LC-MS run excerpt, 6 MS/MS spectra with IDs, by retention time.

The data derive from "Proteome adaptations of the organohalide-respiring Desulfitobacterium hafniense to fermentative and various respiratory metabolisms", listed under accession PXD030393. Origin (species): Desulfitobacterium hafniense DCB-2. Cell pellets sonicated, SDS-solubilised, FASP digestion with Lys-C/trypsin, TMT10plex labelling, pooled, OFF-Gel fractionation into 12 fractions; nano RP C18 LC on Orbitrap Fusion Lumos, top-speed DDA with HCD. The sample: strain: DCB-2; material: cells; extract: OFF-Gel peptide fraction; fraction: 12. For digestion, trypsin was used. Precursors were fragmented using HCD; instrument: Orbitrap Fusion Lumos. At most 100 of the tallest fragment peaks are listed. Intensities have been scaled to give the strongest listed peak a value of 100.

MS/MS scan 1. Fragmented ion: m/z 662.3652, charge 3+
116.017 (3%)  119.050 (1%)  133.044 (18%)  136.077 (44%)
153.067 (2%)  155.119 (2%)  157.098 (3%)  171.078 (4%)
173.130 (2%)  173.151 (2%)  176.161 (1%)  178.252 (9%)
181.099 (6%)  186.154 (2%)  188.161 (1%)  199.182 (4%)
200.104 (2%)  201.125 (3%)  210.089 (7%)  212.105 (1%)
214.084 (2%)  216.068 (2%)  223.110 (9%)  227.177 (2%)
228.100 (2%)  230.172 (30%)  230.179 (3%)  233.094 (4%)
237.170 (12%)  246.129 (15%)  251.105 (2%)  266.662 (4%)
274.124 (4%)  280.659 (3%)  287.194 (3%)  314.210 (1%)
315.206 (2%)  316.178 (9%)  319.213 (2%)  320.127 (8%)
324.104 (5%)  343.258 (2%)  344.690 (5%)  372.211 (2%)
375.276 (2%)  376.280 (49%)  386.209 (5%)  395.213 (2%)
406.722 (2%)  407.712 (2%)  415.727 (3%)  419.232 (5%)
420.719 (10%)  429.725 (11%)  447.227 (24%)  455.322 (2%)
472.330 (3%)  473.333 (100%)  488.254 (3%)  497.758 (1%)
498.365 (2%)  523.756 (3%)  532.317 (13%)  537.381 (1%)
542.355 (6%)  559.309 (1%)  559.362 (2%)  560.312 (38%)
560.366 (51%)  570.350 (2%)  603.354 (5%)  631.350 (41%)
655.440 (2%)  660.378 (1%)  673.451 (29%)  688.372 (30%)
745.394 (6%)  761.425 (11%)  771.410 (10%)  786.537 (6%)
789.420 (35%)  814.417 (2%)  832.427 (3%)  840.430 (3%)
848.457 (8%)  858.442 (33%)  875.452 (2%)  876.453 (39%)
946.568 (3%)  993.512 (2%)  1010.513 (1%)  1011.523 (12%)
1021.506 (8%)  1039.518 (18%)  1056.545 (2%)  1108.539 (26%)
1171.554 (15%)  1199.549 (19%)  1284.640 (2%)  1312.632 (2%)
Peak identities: imm(C(cam)) (133.044) | imm(Y) (136.077) | int. IS-28 (173.130) | int. II-28 (199.182) | int. IS (201.125) | int. SY-28 (223.110) | int. II (227.177) | whole tag (230.172) | int. SY-18 (233.094) | y2^2+ (237.170) | int. C[+57.0215]L-28 (246.129) | int. SY (251.105) | int. C[+57.0215]L (274.124) | b1 (287.194) | int. IIS (314.210) | int. YC[+57.0215] (324.104) | y1 (376.280) | a2 (419.232) | b2 (447.227) | y2-18 (455.322) | y2 (473.333) | a3 (532.317) | y3-18 (542.355) | b3 (560.312) | y3 (560.366) | a4 (603.354) | b4 (631.350) | y4-18 (655.440) | a5 (660.378) | y4 (673.451) | b5 (688.372) | y12-17^2+ (761.425) | b6-18 (771.410) | y5 (786.537) | b6 (789.420) | a7 (848.457) | b7-18 (858.442) | b7 (876.453) | y6 (946.568) | a8 (1011.523) | b8-18 (1021.506) | b8 (1039.518) | a9 (1171.554) | b9 (1199.549) | a10 (1284.640) | b10 (1312.632)
Proposed sequence: [+229.1629]-GC[+57.0215]LAGTSYC[+57.0215]IISPK[+229.1629], very high, 99%
PTMs: a TMT 6/10/11-plex tag on the N-terminus, carbamidomethylation on C2, carbamidomethylation on C9 and a TMT 6/10/11-plex tag on K14
Species: Desulfitobacterium hafniense

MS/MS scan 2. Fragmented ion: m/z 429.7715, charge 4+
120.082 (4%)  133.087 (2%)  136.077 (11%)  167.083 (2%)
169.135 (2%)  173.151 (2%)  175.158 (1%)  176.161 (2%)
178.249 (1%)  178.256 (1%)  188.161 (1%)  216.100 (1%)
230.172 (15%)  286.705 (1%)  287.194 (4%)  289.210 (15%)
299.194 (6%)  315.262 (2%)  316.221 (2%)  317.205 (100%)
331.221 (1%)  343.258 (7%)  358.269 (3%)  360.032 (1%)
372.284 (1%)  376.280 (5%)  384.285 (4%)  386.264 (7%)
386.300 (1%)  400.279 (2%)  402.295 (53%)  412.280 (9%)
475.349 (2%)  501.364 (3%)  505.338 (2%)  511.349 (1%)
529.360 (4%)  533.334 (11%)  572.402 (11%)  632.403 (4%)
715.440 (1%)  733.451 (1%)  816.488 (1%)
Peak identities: imm(F) (120.082) | whole tag (230.172) | y3^2+ (286.705) | b1 (287.194) | a2 (358.269) | y1 (376.280) | b2 (386.264) | y2 (475.349) | a3 (505.338) | b3 (533.334) | y3 (572.402) | b4 (632.403) | y11^2+ (715.440) | b5 (733.451) | b6-18 (816.488)
Proposed sequence: [+229.1629]-GVFVTTNPVPVK[+229.1629], very high, 99%
PTMs: a TMT 6/10/11-plex tag on the N-terminus and a TMT 6/10/11-plex tag on K12
Species: Desulfitobacterium hafniense

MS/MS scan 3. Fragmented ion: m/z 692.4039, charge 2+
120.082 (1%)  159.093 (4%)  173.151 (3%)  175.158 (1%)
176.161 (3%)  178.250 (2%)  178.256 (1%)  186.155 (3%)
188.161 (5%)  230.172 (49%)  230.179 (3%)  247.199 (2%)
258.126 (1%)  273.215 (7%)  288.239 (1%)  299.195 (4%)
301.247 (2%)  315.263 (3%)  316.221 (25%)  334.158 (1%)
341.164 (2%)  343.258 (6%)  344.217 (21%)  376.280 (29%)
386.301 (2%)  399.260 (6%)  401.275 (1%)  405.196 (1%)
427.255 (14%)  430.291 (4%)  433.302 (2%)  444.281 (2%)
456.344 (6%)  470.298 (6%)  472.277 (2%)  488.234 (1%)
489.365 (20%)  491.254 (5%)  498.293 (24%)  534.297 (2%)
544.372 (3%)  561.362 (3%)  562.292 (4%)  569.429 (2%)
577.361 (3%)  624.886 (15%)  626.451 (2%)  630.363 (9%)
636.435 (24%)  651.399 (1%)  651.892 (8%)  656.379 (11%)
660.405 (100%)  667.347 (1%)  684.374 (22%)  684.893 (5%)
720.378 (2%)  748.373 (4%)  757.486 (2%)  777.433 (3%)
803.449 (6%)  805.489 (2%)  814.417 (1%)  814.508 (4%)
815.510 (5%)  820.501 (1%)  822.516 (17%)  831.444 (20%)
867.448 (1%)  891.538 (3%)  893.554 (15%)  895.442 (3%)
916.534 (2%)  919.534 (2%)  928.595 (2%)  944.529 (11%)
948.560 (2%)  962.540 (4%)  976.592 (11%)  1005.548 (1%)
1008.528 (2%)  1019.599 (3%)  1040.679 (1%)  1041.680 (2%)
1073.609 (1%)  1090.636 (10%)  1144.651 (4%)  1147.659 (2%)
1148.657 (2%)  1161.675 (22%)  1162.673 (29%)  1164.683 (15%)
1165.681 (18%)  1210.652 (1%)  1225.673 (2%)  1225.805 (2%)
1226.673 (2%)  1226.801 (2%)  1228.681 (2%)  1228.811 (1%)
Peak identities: imm(F) (120.082) | imm(W) (159.093) | whole tag (230.172) | a1 (316.221) | b1 (344.217) | y1 (376.280) | int. AWF (405.196) | b2-64 (427.255) | y2 (489.365) | b2 (491.254) | b3-64 (498.293) | a3 (534.297) | b3 (562.292) | y3 (636.435) | p-64^2+ (660.405) | b4-64 (684.374) | a4 (720.378) | b4 (748.373) | y4-17 (805.489) | y4 (822.516) | b5-64 (831.444) | a5 (867.448) | y5 (893.554) | b5 (895.442) | b6-64 (944.529) | y6-64 (976.592) | b6 (1008.528)
Proposed sequence: [+229.1629]-NM[+15.9949]AWFLK[+229.1629], very high, 99%
PTMs: a TMT 6/10/11-plex tag on the N-terminus, oxidation on M2 and a TMT 6/10/11-plex tag on K7
Species: Desulfitobacterium hafniense

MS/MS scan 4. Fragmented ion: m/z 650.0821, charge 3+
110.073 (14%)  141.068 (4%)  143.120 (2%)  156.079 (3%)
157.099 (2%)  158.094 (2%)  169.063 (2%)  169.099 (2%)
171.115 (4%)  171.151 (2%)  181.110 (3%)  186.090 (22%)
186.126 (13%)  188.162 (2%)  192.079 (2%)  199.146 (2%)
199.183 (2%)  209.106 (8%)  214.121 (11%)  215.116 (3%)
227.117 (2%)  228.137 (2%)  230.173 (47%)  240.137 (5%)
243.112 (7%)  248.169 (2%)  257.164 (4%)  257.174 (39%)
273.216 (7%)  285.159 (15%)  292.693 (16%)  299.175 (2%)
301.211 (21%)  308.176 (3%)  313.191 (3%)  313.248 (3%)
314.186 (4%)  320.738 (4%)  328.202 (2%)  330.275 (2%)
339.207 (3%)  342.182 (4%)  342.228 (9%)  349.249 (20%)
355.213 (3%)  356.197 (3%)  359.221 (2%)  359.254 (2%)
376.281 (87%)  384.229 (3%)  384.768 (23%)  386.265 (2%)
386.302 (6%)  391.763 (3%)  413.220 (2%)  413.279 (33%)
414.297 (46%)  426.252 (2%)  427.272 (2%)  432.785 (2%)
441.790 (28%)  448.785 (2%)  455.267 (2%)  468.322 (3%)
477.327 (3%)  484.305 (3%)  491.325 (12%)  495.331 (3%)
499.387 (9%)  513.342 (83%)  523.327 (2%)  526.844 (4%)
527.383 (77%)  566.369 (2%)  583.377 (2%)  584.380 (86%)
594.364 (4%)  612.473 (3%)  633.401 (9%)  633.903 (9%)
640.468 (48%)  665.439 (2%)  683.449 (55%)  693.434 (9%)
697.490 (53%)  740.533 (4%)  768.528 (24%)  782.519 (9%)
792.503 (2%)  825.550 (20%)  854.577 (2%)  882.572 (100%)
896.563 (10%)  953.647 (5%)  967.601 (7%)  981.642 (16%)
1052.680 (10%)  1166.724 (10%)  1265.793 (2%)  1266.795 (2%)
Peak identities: imm(H) (110.073) | int. IG-28 (143.120) | int. GV (157.099) | int. AN-28 (158.094) | int. IG (171.115) | int. VV-28 (171.151) | int. AH-28 (181.110) | int. AN (186.090) | int. NV-28 (186.126) | int. VV (199.146) | int. AH (209.106) | int. NV (214.121) | int. GVA (228.137) | whole tag (230.173) | int. GAGG (243.112) | y2^2+ (257.174) | a1 (273.216) | int. VAN (285.159) | y3^2+ (292.693) | int. IGAG (299.175) | b1 (301.211) | int. VAH (308.176) | int. NVV (313.191) | int. GVAN (342.182) | y4^2+ (342.228) | y1-17 (359.254) | y1 (376.281) | int. VANV (384.229) | a2 (386.302) | y5^2+ (391.763) | b2 (414.297) | y6^2+ (448.785) | y7^2+ (484.305) | y2-18 (495.331) | a3 (499.387) | y2 (513.342) | b3 (527.383) | y3-18 (566.369) | y3 (584.380) | a4 (612.473) | b4 (640.468) | y4-18 (665.439) | y4 (683.449) | b5 (697.490) | a6 (740.533) | b6 (768.528) | y5 (782.519) | b7 (825.550) | a8 (854.577) | b8 (882.572) | y6 (896.563) | a9 (953.647) | y7 (967.601) | b9 (981.642) | b10 (1052.680) | b11 (1166.724) | b12 (1265.793) | b12 isotope (1266.795)
Proposed sequence: [+229.1629]-ALIIGAGGVANVVAHK[+229.1629], very high, 99%
PTMs: a TMT 6/10/11-plex tag on the N-terminus and a TMT 6/10/11-plex tag on K16
Species: Desulfitobacterium hafniense

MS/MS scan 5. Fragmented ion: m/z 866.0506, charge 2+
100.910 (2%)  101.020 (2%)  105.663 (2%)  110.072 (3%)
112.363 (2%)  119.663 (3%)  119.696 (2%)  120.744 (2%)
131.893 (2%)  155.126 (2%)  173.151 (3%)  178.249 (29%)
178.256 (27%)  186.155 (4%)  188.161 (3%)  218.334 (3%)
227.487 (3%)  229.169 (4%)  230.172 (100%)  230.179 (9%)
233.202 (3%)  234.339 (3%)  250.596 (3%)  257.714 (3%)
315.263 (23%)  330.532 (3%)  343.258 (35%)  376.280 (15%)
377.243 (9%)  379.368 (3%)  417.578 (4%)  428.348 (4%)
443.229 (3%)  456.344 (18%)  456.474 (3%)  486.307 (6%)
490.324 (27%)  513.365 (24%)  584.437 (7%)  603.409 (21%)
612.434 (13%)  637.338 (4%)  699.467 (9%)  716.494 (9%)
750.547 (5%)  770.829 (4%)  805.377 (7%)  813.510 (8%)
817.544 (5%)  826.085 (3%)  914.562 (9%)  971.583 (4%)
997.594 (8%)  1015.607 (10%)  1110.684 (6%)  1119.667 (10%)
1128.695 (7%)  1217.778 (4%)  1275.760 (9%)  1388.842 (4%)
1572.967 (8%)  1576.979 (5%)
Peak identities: whole tag (230.172) | a1 (315.263) | b1 (343.258) | y1 (376.280) | a2 (428.348) | b2 (456.344) | y2 (490.324) | b3 (513.365) | a4 (584.437) | y3 (603.409) | b4 (612.434) | b5 (699.467) | y4 (716.494) | b6 (813.510) | y5 (817.544) | b7 (914.562) | b8-18 (997.594) | b8 (1015.607) | b9-18 (1110.684) | y8 (1119.667) | b9 (1128.695) | y10 (1275.760) | y11 (1388.842)
Proposed sequence: [+229.1629]-ILGVSNTTILNK[+229.1629], very high, 99%
PTMs: a TMT 6/10/11-plex tag on the N-terminus and a TMT 6/10/11-plex tag on K12
Species: Desulfitobacterium hafniense

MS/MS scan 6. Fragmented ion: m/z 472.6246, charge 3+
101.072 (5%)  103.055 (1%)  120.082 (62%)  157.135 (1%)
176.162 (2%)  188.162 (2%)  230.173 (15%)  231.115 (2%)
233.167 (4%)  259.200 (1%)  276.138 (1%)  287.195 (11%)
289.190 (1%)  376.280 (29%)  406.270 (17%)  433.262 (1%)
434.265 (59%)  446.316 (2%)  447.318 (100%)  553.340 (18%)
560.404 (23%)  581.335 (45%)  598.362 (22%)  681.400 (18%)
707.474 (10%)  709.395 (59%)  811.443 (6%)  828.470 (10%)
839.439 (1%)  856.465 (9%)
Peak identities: imm(Q) (101.072) | imm(F) (120.082) | whole tag (230.173) | a1 (259.200) | int. FQ (276.138) | b1 (287.195) | y1 (376.280) | a2 (406.270) | b2 (434.265) | y2 (447.318) | a3 (553.340) | y3 (560.404) | b3 (581.335) | a4 (681.400) | y4 (707.474) | b4 (709.395) | a5 (828.470) | b5-17 (839.439) | b5 (856.465)
Proposed sequence: [+229.1629]-GFFQFIAK[+229.1629], very high, 99%
PTMs: a TMT 6/10/11-plex tag on the N-terminus and a TMT 6/10/11-plex tag on K8
Species: Desulfitobacterium hafniense